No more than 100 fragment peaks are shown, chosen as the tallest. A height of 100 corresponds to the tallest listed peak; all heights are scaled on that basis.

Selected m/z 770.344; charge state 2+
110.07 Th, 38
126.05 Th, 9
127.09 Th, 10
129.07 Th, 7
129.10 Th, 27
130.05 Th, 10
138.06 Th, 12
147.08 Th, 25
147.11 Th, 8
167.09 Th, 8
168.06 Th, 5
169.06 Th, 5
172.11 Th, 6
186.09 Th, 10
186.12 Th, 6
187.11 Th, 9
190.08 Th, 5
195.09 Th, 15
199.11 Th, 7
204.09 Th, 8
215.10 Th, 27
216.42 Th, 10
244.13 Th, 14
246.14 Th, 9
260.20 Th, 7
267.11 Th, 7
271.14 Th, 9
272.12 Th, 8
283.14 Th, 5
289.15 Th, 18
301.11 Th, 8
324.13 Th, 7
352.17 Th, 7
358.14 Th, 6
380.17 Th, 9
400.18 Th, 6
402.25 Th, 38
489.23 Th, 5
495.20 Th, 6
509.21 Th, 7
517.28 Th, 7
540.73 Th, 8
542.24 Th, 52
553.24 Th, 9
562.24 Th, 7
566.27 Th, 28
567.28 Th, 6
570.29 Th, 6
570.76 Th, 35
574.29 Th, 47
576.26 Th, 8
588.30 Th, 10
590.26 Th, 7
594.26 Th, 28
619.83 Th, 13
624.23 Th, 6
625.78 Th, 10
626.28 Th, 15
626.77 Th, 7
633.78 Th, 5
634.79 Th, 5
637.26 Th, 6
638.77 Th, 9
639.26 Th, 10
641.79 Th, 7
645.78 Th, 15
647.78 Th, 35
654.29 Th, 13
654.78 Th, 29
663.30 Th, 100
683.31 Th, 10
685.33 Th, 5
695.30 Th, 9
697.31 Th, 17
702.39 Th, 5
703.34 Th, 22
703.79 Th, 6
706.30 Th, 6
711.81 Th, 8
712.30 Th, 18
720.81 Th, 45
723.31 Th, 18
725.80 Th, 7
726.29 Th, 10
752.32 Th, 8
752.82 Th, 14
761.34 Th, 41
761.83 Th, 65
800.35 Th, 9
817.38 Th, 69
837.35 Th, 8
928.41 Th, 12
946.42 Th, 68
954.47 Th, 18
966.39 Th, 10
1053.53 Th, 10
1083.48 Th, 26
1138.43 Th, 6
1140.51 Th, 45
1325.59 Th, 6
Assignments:
147.08 → y1+ +Q
246.14 → y2+ +V
402.25 → y3+ +R
517.28 → y4+ +D
574.29 → y5+ +G
703.34 → y6+ +E
817.38 → y7+ +N
946.42 → y8+ +E
1083.48 → y9+ +H
542.24 → y9++
1140.51 → y10+ +G
570.76 → y10++
634.79 → y11++ +Q
1325.59 → y12+ +G
663.30 → y12++
720.81 → y13++ +D
215.10 → b2+ +VD
272.12 → b3+ +G
400.18 → b4+ +Q
594.26 → b6+ +GH
723.31 → b7+ +E
837.35 → b8+ +N
966.39 → b9+ +E
1138.43 → b11+ +GD
647.78 → b12++ +R
697.31 → b13++ +V
129.07 → y1-H2O+
130.05 → y1-NH3+
685.33 → y6-H2O+
800.35 → y7-NH3+
928.41 → y8-H2O+
562.24 → y10-NH3++
625.78 → y11-H2O++
626.28 → y11-NH3++
654.29 → y12-H2O++
654.78 → y12-NH3++
711.81 → y13-H2O++
712.30 → y13-NH3++
576.26 → b6-H2O+
638.77 → b12-H2O++
639.26 → b12-NH3++
187.11 → a2+
244.13 → a3+
566.27 → a6+
761.34 → precursor-H2O++
761.83 → precursor-NH3++
167.09 → internal GH-CO
186.09 → internal GQ
195.09 → internal GH
267.11 → internal HE
301.11 → internal DGQ
324.13 → internal GHE
358.14 → internal DGQG
380.17 → internal GQGH
110.07 → immonium H
Sequences that fit:
1. VDGQGHENEGDRVQ | 99%
Molecular formula: C60H94N22O26 | Monoisotopic mass: 1538.6710 Da | Bond coverage: 13 of 13 | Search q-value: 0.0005 | Source protein: Uncharacterized protein (HERILL_LOCUS142, A0A7R8YKT0) | Protein positions: 39-52 | Order not shown by the fragments: none

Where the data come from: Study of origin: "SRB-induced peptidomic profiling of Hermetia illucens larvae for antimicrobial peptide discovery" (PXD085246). The sample was sourced from Hermetia illucens. Sample conditions: material: whole larvae; time: fifth-instar larvae, 24 h after challenge; treatment: untreated control; extract: 8 M urea lysate, ultrafiltration filtrate (peptides). No enzymatic digestion preceded the measurement of these peptides. Setup: Q Exactive HF-X, HCD.